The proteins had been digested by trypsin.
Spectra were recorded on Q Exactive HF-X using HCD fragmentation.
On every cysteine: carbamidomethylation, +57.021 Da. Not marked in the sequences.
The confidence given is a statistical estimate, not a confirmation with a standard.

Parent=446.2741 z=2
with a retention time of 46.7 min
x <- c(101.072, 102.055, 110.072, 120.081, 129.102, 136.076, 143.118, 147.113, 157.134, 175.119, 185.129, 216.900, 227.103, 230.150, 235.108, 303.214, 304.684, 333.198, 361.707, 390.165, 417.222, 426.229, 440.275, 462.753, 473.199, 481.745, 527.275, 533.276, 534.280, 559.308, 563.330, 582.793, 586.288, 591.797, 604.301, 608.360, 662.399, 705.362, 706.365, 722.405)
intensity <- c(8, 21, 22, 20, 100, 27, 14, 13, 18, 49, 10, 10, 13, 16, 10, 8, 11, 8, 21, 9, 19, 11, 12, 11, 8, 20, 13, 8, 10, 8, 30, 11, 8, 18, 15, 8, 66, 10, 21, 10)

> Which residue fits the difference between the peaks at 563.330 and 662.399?
The separation is 99.069, consistent with valine (V) at residue mass 99.068.

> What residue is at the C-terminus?
That is arginine (R).

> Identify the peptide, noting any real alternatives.
  TKVFQLR	highly likely

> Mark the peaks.
101.07 [immonium Q]; 120.08 [immonium F]; 175.12 [y1]; 230.15 [b2]; 563.33 [y4]; 662.40 [y5]
Probably co-isolated: LPEYTLSQEGGPAHKR/4 at m/z 446.49, with 303.21 [y2]; 440.28 [y3]; 604.30 [b5]; 608.36 [y5]; 722.41 [y7]